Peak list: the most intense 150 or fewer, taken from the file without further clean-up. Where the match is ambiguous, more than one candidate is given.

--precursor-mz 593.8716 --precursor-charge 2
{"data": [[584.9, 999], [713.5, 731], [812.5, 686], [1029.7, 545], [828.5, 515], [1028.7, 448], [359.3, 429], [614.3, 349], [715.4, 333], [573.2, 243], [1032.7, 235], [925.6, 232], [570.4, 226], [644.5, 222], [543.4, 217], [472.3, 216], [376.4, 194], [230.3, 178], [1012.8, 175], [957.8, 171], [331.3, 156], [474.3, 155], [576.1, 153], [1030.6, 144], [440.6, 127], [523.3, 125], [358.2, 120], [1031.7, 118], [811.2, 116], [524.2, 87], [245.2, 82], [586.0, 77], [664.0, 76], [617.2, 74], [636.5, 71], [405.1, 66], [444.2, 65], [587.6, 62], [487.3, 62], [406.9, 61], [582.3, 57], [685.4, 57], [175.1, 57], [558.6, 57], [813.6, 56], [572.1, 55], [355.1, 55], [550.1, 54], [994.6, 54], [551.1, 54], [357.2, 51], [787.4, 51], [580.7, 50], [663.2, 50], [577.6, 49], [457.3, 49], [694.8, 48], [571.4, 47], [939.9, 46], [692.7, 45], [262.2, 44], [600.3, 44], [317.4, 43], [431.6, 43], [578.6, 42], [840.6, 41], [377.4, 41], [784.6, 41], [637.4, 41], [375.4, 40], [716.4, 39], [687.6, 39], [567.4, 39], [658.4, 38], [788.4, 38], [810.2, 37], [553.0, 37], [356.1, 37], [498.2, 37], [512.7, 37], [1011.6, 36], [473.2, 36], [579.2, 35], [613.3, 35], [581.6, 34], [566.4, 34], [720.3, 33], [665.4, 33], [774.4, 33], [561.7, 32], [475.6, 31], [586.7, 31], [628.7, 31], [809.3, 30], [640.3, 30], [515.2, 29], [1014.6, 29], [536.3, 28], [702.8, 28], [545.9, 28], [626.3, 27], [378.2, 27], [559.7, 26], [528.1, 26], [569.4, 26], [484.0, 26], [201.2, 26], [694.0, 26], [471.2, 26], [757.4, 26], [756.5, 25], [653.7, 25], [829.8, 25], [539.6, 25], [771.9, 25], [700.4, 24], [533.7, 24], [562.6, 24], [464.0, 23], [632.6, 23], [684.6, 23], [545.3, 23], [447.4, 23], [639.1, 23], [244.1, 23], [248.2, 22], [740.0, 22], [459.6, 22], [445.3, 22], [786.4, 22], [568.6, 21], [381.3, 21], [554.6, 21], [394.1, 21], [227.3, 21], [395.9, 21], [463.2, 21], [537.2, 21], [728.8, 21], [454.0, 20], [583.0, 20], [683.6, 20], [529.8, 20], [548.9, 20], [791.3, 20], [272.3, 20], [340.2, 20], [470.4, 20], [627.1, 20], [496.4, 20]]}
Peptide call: [TMT6plex]-ELAAVVLSR
Chance of being right: 0.99
Molecular formula: C50[13C]4H96N13[15N]O15 | Calculated monoisotopic mass: 1185.7284 Da | Matched intensity: 46% | Bond coverage: 8 of 8 | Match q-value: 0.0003 | Protein: Uncharacterized protein (PAPYR_4589, A0ABQ8UQA8) | Organism: Paratrimastix pyriformis | Neutral mass: 1185.729 Da | Order not shown by the fragments: none
Peak identities: y1 = 175.1, y2-H2O = 244.1, y2-NH3 = 245.2, y2 = 262.2, a1 = 331.3, y3-NH3 or y7++ = 358.2, b1 = 359.3, y4-NH3 = 457.3, b2 = 472.3, b2 isotope = 473.2, y4 = 474.3, b3 = 543.4, precursor-H2O++ = 584.9, b4 = 614.3, y6 = 644.5, b5 = 713.5, y7 = 715.4, y7 isotope = 716.4, b6 = 812.5, b6 isotope = 813.6, y8 = 828.5, b7 = 925.6, b8-H2O = 994.6, b8 = 1012.8

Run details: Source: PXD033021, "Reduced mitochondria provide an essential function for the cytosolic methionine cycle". Origin (species): Paratrimastix pyriformis. The sample: material: cells; tmt channels: differential centrifugation subcellular fractions (LOPIT). The digestion used trypsin. MS instrument: Orbitrap Fusion | fragmentation: CID. MS2 resolution: low (0.5 m/z tolerance).